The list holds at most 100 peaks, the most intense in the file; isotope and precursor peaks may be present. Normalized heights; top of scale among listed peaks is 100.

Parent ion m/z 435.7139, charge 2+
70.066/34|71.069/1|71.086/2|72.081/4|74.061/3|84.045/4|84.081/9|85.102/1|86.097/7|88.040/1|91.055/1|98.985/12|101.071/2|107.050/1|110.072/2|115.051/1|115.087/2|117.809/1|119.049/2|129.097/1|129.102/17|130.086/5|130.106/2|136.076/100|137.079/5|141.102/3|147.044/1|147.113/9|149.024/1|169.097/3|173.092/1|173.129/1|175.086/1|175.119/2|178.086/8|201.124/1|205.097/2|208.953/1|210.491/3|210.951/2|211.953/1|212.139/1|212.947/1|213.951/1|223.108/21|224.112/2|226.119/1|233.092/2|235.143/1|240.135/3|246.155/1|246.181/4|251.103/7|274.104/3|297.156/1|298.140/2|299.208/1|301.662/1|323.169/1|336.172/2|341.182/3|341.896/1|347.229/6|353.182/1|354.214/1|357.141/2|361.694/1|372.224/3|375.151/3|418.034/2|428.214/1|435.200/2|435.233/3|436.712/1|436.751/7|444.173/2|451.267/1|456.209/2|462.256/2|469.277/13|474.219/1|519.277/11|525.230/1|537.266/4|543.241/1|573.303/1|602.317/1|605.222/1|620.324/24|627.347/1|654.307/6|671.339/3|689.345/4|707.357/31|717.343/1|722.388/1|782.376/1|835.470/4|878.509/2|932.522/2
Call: YSTGDTVK (very strong, 99%)
Calculated monoisotopic mass: 869.4131 Da | Taxon: Nitrososphaera viennensis | Measured neutral mass: 869.413 Da | Termini: one end was not made by the enzyme
What each peak is: immonium V = 72.081, immonium T = 74.061, immonium K-NH3 = 84.081, immonium D = 88.040, y1-H2O = 129.102, y1-NH3 = 130.086, y1-H2O iso1 = 130.106, immonium Y = 136.076, immonium Y iso1 = 137.079, y1 = 147.113, TV-CO internal = 173.129, TV internal = 201.124, a2 = 223.108, a2 iso1 = 224.112, b2-H2O = 233.092, y2 = 246.181, b2 = 251.103, TGD internal = 274.104, y6-H2O^2 = 301.662, y3 = 347.229, TGDT internal = 375.151, y4 = 462.256, y5 = 519.277, y6-H2O = 602.317, y6 = 620.324, y7-H2O = 689.345, y7 = 707.357

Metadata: This one is from Nitrososphaera viennensis EN76. Recorded for this sample: strain: EN76; material: membrane fraction; medium: freshwater medium with ammonium chloride and pyruvate; setting: continuous bioreactor culture; extract: n-dodecyl-beta-D-maltoside solubilised membrane proteins, gel bands. The proteins were cleaved with trypsin. Note that the instrument was Q Exactive HF. The software merged each recognised isotope cluster into one peak at charge 1.